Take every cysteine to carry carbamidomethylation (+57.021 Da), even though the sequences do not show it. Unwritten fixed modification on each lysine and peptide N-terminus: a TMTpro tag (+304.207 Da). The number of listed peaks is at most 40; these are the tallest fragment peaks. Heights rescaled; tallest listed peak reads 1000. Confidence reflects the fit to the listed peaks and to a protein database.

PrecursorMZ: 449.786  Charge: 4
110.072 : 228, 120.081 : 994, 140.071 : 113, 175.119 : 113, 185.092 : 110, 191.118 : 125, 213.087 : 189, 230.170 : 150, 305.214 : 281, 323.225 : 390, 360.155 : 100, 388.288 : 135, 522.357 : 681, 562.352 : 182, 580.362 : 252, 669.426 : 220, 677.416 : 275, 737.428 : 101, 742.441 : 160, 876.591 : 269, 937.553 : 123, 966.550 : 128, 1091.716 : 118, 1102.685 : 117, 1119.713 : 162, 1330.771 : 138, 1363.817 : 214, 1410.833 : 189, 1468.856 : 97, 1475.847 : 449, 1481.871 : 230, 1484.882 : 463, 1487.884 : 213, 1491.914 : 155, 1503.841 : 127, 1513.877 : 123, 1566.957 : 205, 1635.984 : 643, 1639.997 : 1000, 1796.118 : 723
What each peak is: intact tag 305.214, y2-H2O 562.352, y2 580.362, y3 677.416, b2-NH3 876.591, a4 1091.716, b4-NH3 1102.685, b4 1119.713, prec 1796.118
Peptide call: KRPEPEK, probability 90%
Molecular formula: C62[13C]21H141N15[15N]6O21
Calculated mass: 1795.1138 Da
From protein: Titin (TTN, A0A9F5I8Y1)
Position in protein: 9191-9197
Species: Python bivittatus
Order taken from the database: K1-E4, E6-K7

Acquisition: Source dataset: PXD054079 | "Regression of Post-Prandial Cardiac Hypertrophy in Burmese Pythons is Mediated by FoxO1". Species of origin: Python bivittatus. Sample conditions: material: heart ventricle tissue; mixed: pooled feeding timepoints (TMT multiplex). The protein sample was treated with trypsin for digestion. The instrument used was Q Exactive HF-X. These are deconvoluted peaks, so an ion of higher charge, the precursor included, can appear at its 1+ m/z.